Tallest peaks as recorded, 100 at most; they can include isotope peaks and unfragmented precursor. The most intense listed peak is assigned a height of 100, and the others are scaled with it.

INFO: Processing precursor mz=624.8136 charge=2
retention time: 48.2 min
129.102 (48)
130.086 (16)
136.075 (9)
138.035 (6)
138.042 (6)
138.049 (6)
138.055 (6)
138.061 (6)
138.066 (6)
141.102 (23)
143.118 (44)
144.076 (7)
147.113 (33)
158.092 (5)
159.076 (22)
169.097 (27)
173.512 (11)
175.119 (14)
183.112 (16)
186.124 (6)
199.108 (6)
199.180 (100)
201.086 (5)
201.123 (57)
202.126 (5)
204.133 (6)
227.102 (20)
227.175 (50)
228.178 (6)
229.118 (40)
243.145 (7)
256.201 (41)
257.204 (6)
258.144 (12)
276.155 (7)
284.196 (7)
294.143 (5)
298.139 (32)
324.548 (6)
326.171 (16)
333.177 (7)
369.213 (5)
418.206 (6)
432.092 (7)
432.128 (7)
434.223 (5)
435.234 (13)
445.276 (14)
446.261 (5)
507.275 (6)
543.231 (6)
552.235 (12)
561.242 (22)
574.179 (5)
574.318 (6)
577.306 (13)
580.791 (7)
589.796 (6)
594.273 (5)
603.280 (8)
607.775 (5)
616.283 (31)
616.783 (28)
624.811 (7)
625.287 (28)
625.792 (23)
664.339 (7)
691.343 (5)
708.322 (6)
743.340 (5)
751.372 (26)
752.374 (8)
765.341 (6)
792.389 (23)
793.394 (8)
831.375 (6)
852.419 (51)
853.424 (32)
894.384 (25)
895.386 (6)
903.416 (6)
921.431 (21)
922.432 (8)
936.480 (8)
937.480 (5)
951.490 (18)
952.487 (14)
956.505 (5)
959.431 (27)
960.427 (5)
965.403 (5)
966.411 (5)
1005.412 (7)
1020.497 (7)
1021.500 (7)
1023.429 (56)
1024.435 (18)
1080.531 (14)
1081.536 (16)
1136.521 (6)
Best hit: APEVTSSAAPYR
Est. probability: 99%
Elemental formula: C54H85N15O19; Calculated mass: 1247.6146 Da; Precursor mass error: -1.6 ppm; Cleavages seen: 8 of 11; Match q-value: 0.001; From protein: 40S ribosomal protein S17 (LOC123121722, A0A3B5YWZ3); Organism: Triticum aestivum; Precursor neutral mass: 1247.613 Da; Residues the ladder does not order: A1-P2, P10-Y11
Marked peaks:
y8 852.419
y8 isotope 853.424
b3 298.139
b2 169.097
y7 751.372
a2 141.102
y9 951.490
y10 isotope 1081.536
y1 175.119
y10 1080.531
y9 isotope 952.487
y3 435.234
y5 577.306
imm Y 136.075
y7 isotope 752.374
p++ 624.811
y6 664.339
y3-NH3 418.206
y1-NH3 158.092

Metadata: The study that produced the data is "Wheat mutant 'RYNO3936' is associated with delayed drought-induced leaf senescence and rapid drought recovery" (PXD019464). This one is from Triticum aestivum. Experimental condition: material: leaf. Digestion: trypsin. The instrument was Orbitrap Fusion.